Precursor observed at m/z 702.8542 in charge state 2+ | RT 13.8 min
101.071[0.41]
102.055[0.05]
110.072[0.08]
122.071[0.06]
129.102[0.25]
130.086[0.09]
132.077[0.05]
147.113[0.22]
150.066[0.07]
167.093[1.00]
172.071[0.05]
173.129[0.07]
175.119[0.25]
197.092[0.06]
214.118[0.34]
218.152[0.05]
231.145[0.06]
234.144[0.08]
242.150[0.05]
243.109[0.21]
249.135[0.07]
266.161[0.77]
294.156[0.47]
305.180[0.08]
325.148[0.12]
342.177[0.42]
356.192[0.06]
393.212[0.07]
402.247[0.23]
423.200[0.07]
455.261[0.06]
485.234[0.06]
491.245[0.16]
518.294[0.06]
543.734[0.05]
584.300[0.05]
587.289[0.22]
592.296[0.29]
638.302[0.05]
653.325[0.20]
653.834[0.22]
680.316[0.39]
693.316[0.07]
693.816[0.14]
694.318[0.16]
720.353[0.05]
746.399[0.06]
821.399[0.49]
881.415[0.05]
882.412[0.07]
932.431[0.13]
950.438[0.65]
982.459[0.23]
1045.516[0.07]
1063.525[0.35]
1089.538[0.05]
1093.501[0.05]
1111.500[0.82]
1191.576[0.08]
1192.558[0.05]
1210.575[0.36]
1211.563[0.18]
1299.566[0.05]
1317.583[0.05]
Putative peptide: VNQLETQTGEASK
Estimated confidence: 99%
PTMs: none; Molecular formula: C57H97N17O24; Monoisotopic mass: 1403.6892 Da; Precursor error: +3.3 ppm; Share of listed intensity explained: 42%; Source protein: Ras GTPase-activating-like protein IQGAP2 (IQGAP2, Q13576); Protein positions: 1012-1024; Order not fixed by the main ion series: G9-E10
Assigned peaks: y9 950.438; y8 821.399; b3 342.177; Q immonium 101.071; y10 1063.525; b2 214.118; y6 592.296; y1-H2O 129.102; y1 147.113; y11-H2O(2+) 587.289; y12(2+) 653.325; y5 491.245; y9-H2O 932.431; b3-NH3 325.148; y1-NH3 130.086; y11 1191.576; y2 234.144; y3 305.180; y10-H2O 1045.516; b4 455.261; b2-NH3 197.092; NQLE internal 485.234; NQL internal 356.192; y7 720.353; b5 584.300; E immonium 102.055

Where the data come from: The specimen is from Homo sapiens. The sample: run type: fraction series; strain: Hep3B; material: cells; health: hepatocellular carcinoma; method: Q Exactive, data-dependent LC-MS/MS; fraction: fraction 17. MS2 fragmentation method: HCD.